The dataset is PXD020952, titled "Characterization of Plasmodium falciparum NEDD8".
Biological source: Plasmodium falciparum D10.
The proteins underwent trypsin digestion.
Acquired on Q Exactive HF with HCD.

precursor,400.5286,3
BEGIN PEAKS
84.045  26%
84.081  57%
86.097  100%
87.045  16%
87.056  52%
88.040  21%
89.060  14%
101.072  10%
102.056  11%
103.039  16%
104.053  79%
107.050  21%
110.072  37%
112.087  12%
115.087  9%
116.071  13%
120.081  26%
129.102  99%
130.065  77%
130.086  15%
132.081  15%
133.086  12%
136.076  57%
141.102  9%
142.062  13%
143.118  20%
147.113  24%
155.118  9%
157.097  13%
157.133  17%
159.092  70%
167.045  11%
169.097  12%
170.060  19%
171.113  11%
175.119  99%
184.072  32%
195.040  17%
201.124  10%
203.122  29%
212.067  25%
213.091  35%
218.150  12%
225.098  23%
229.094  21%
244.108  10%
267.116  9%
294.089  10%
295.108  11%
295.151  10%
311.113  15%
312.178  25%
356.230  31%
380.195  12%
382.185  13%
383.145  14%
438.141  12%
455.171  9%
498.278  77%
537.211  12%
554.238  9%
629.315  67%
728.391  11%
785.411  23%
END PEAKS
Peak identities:
87.056  a1
104.053  immonium M
110.072  immonium H
112.087  immonium R-17
159.092  immonium W
175.119  y1
212.067  b2-17
229.094  b2
295.151  y2-17
312.178  y2
382.185  y3-17
455.171  b4-17
498.278  y4
554.238  b5-17
629.315  y5
728.391  y6
785.411  y7
Sequences that fit: {"NNWGVMVSHR": "99%"}
Mods: none | Chemical formula: C51H78N18O14S | Calculated monoisotopic mass: 1198.5666 Da | Intensity explained: 37% | Bond coverage: 7 of 9 | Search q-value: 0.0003 | Source protein: Enolase (ENO, Q27727) | Protein's organism: Plasmodium falciparum